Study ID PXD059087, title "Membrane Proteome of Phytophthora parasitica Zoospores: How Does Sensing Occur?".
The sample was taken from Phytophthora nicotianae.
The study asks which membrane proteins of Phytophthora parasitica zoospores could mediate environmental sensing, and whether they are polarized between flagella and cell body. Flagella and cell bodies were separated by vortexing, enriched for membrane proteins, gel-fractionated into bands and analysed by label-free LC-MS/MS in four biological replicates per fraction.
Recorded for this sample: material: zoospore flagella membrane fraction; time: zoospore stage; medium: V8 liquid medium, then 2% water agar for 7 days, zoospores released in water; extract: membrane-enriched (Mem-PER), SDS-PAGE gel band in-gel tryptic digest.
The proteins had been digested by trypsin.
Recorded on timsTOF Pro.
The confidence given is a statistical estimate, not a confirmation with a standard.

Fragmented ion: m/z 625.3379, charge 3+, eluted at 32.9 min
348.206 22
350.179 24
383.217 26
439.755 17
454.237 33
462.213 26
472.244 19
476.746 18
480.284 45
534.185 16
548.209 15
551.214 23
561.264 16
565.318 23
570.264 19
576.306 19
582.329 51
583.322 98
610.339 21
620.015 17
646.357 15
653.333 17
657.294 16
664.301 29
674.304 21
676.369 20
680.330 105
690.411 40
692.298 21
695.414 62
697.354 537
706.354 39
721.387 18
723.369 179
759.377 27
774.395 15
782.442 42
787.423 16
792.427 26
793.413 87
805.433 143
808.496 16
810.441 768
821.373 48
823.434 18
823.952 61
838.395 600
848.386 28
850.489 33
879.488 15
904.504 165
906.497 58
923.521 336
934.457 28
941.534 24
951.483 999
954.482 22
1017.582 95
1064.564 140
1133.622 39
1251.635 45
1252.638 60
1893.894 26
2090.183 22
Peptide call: DLKPENLLLDNEGYIK
Certainty: 0.99
Also possible: -
Modified residues: none | Formula: C84H136N20O28 | Theoretical neutral mass: 1872.9833 Da | Bonds covered: 7 of 15 | Order taken from the database: D1-E5, N11-E12, G13-K16
Fragment annotation:
348.206 22 ?
350.179 24 ?
383.217 26 ?
439.755 17 ?
454.237 33 ?
462.213 26 ?
472.244 19 ?
476.746 18 ?
480.284 45 y4
534.185 16 ?
548.209 15 ?
551.214 23 ?
561.264 16 ?
565.318 23 ?
570.264 19 ?
576.306 19 ?
582.329 51 ?
583.322 98 ?
610.339 21 ?
620.015 17 ?
646.357 15 y11^2
653.333 17 ?
657.294 16 ?
664.301 29 ?
674.304 21 ?
676.369 20 ?
680.330 105 b6-17
690.411 40 ?
692.298 21 ?
695.414 62 ?
697.354 537 b6
706.354 39 ?
721.387 18 ?
723.369 179 y6
759.377 27 ?
774.395 15 ?
782.442 42 a7
787.423 16 ?
792.427 26 b7-18
793.413 87 b7-17
805.433 143 ?
808.496 16 ?
810.441 768 b7
821.373 48 y7-17
823.434 18 ?
823.952 61 ?
838.395 600 y7
848.386 28 ?
850.489 33 ?
879.488 15 ?
904.504 165 ?
906.497 58 b8-17
923.521 336 b8
934.457 28 y8-17
941.534 24 ?
951.483 999 y8
954.482 22 ?
1017.582 95 ?
1064.564 140 y9
1133.622 39 b10-18
1251.635 45 ?
1252.638 60 ?
1893.894 26 ?
2090.183 22 ?